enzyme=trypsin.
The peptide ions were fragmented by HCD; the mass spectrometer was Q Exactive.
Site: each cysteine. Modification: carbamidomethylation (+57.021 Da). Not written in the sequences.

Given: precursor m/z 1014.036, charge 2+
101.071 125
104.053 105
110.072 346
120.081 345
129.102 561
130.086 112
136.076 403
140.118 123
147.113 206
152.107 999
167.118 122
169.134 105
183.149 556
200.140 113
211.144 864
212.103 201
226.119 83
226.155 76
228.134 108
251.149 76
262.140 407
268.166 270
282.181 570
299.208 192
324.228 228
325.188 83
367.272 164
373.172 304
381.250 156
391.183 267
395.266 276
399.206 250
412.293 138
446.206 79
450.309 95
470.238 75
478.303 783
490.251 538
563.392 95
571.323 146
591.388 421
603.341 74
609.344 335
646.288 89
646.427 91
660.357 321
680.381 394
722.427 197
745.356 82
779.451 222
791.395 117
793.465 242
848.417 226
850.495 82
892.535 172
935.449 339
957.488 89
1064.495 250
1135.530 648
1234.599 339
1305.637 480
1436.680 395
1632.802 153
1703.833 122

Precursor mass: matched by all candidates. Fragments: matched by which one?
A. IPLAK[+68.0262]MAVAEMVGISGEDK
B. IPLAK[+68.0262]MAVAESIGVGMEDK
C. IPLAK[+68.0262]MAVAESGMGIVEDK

Answer: C
Number of matched b and y ions: 19 for A, 20 for B and 24 for C.

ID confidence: 99%
Interpreted peaks: 104.05 is imm(M); 129.10 is y1-H2O; 130.09 is y1-NH3; 147.11 is y1; 183.15 is a2; 211.14 is b2; 262.14 is y2; 268.17 is int(AK[+68.0262]); 282.18 is int(PLA); 324.23 is b3; 367.27 is a4; 373.17 is y3-H2O; 381.25 is int(LAK[+68.0262]); 391.18 is y3; 395.27 is b4; 399.21 is int(AK[+68.0262]M); 478.30 is int(PLAK[+68.0262]); 490.25 is y4; 563.39 is a5; 591.39 is b5; 603.34 is y5; 609.34 is int(PLAK[+68.0262]M); 660.36 is y6; 680.38 is int(PLAK[+68.0262]MA); 722.43 is b6; 791.40 is y7; 793.47 is b7; 848.42 is y8; 892.54 is b8; 935.45 is y9; 957.49 is y18^2+; 1064.50 is y10; 1135.53 is y11; 1234.60 is y12; 1305.64 is y13; 1436.68 is y14; 1632.80 is y15; 1703.83 is y16